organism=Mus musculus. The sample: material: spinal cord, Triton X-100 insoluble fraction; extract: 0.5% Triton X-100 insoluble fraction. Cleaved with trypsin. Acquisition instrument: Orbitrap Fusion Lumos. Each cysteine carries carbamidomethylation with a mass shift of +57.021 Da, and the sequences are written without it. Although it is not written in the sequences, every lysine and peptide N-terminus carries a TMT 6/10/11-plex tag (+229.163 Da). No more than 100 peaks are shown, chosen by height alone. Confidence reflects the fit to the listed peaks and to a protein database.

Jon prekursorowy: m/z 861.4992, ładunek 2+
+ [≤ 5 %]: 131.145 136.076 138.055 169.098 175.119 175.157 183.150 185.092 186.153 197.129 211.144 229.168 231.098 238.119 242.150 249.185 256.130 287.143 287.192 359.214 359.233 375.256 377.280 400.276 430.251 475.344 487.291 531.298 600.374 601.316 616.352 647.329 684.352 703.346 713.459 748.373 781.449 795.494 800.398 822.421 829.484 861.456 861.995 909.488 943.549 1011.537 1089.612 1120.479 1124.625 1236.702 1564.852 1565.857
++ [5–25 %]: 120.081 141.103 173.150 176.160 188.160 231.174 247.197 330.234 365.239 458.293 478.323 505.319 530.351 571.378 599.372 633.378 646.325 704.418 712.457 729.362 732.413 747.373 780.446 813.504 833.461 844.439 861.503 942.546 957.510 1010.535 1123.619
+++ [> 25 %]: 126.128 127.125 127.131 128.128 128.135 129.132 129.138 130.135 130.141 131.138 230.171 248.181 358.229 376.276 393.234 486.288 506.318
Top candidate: QQILTEFQEK, very high
PTMs: only the fixed ones
Formula: C72[13C]8H130N16[15N]2O23
Calculated mass: 1720.9765 Da
Mass error: +4.2 ppm
Neutral mass: 1720.984 Da
Residues whose order the peaks leave open: none
Peak identities:
376.276	y1
505.319	y2
633.378	y3
780.446	y4
909.488	y5
1010.535	y6
1123.619	y7
1236.702	y8
358.229	b1
486.288	b2
599.372	b3
712.457	b4
813.504	b5
942.546	b6
1089.612	b7
616.352	y3-NH3
795.494	b5-H2O
330.234	a1
458.293	a2
571.378	a3
120.081	imm. F
230.171	whole tag
126.128	tag reporter
127.125	tag reporter
127.131	tag reporter
128.128	tag reporter
128.135	tag reporter
129.132	tag reporter
129.138	tag reporter
130.135	tag reporter
130.141	tag reporter
131.138	tag reporter
131.145	tag reporter
231.174	whole tag isotope
359.233	b1 isotope
377.280	y1 isotope
487.291	b2 isotope
600.374	b3 isotope
713.459	b4 isotope
781.449	y4 isotope
943.549	b6 isotope
1011.537	y6 isotope
1124.625	y7 isotope